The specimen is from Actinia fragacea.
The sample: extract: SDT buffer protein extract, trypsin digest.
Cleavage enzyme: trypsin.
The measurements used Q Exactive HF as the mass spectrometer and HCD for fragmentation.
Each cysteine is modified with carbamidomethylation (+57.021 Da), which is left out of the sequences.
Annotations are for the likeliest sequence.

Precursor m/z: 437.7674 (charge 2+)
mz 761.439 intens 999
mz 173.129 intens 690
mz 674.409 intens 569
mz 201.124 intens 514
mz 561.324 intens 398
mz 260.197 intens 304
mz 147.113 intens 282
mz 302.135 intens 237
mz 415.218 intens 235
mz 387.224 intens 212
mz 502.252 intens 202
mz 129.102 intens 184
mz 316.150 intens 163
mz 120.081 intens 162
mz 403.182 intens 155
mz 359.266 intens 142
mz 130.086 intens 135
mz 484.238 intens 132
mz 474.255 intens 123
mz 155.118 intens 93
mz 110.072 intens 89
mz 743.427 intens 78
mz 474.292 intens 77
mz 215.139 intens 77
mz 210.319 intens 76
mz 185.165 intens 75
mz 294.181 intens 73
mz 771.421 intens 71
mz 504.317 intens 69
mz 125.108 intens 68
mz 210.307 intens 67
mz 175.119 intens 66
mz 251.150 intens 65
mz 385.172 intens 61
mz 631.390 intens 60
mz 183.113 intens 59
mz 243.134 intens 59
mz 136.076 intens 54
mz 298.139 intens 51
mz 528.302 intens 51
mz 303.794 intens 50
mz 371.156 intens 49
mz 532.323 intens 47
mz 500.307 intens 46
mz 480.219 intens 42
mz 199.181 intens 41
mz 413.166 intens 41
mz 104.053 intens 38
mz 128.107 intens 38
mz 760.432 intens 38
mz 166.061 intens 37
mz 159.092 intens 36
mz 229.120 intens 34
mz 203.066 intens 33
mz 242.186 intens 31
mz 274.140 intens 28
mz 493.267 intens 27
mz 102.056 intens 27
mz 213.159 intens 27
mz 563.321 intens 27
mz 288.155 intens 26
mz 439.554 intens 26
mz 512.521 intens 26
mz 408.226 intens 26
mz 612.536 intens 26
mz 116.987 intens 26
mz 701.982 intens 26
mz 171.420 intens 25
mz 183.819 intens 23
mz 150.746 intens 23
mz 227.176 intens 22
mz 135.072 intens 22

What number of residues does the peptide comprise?
It has 8 residues.

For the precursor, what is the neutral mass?
The neutral mass is 873.520 Da, from (m/z − 1.00728) × 2.

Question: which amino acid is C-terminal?
That is lysine (K).

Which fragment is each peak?
147.113 (y1) | 260.197 (y2) | 359.266 (y3) | 474.292 (y4) | 561.324 (y5) | 674.409 (y6) | 761.439 (y7) | 201.124 (b2) | 129.102 (y1-H2O) | 130.086 (y1-NH3) | 242.186 (y2-H2O) | 743.427 (y7-H2O) | 183.113 (b2-H2O) | 173.129 (a2) | 185.165 (int. VI-CO) | 203.066 (int. SD) | 213.159 (int. VI) | 288.155 (int. SLS) | 298.139 (int. LSD-H2O) | 302.135 (int. SDV) | 316.150 (int. LSD) | 403.182 (int. SLSD) | 415.218 (int. LSDV)

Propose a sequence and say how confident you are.
1. LSLSDVIK [high]